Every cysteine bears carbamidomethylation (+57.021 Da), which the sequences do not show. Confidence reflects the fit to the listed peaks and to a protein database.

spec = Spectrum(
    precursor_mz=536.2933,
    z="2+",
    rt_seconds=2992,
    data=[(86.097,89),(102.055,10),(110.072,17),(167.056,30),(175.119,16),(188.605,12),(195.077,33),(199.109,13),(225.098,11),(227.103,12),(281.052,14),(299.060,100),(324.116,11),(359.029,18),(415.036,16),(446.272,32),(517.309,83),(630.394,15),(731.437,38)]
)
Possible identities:
1. NPETIASAIR [0.99]
Modified residues: none | Elemental formula: C45H78N14O16 | Error: +0.0 ppm | Cleavages seen: 5 of 9 | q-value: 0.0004 | Observed mass: 1070.572 Da | Residues the ladder does not order: N1-E3, S7-I9
Peak annotations: Imm-L/I at 86.097, Imm-E at 102.055, y_1 at 175.119, b_2-NH3 at 195.077, int PE-CO at 199.109, int PE at 227.103, b_3-NH3 at 324.116, y_4 at 446.272, y_5 at 517.309, y_6 at 630.394, y_7 at 731.437

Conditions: Origin (species): Microbacterium sp. LEw-1055. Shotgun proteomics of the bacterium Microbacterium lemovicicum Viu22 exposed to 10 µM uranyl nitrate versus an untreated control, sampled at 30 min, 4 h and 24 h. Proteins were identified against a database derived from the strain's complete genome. Recorded for this sample: strain: Viu22. Peptides were produced with trypsin as the protease. For these measurements the instrument was Q Exactive HF.